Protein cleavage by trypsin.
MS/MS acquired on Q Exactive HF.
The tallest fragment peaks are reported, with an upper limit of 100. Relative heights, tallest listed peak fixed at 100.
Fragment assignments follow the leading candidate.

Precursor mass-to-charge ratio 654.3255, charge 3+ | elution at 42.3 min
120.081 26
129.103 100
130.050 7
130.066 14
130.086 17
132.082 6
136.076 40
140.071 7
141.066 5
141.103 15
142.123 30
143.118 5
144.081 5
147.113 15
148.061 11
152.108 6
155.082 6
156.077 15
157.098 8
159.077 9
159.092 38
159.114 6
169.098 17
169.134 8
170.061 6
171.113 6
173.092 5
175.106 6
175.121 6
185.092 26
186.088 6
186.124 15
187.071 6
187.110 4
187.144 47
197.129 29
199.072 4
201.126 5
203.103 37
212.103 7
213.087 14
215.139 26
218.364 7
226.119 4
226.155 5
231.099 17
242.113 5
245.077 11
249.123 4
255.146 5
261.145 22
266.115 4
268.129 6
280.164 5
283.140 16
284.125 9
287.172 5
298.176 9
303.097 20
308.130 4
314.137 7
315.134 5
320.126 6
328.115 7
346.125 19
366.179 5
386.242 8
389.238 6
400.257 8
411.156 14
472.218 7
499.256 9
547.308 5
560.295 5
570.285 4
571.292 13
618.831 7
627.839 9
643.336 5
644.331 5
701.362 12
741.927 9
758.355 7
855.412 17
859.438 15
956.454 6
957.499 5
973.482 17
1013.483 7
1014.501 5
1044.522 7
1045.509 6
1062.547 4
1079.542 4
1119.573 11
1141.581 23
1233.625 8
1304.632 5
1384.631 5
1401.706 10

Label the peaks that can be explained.
148.061: y1 +E
261.145: y2 +I
389.238: y3 +K
547.308: y5 +TG
1062.547: y9
1119.573: y10 +G
560.295: y10^2+
1233.625: y11 +N
1401.706: y13 +PA
701.362: y13^2+
215.139: b2 +IT
758.355: b14^2+
130.050: y1-18
644.331: y6-18
197.129: b2-18
298.176: b3-18
187.144: a2
283.140: PAN internal
284.125: DPA internal
287.172: TGK internal
314.137: PDT internal
328.115: TED-18 internal
346.125: TED internal
400.257: TGKI internal
120.081: imm(F)

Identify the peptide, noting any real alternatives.
* ITTEDPANGFRPDTGKIE (0.99)

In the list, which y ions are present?
y1, y2, y3, y5, y9, y10, y11 and y13.